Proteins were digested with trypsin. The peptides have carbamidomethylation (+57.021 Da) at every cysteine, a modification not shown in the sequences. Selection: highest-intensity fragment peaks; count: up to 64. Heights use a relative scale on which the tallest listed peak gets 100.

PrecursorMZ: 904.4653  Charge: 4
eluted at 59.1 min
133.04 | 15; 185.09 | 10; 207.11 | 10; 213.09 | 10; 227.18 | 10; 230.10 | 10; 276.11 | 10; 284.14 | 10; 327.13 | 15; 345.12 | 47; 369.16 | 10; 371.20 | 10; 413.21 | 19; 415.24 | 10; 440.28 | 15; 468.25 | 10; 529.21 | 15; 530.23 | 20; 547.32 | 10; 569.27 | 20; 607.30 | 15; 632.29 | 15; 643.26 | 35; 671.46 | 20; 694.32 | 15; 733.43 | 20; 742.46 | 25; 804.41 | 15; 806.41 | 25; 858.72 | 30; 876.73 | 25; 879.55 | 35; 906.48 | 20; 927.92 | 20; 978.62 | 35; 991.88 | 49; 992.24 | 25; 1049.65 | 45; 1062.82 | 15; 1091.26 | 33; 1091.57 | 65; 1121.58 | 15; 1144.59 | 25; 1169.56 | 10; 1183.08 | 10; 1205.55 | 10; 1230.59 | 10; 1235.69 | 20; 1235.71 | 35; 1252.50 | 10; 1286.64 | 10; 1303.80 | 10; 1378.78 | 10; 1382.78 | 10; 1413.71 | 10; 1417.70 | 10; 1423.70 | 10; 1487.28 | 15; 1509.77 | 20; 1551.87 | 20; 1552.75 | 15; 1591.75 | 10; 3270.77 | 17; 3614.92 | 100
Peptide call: SPCPSNPIQRPAYQGSNPISDIWAVHALQIVAK (very likely)
Monoisotopic mass: 3613.8464 Da
Cleavages seen: 10 of 32
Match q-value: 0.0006
Marked peaks:
- y6, 671.46
- y8, 879.55
- y8^2, 440.28
- y9, 978.62
- y10, 1049.65
- y11, 1235.71
- y30, 3270.77
- b3, 345.12
- b5, 529.21
- b6, 643.26
- b10^2, 569.27
- b17^2, 927.92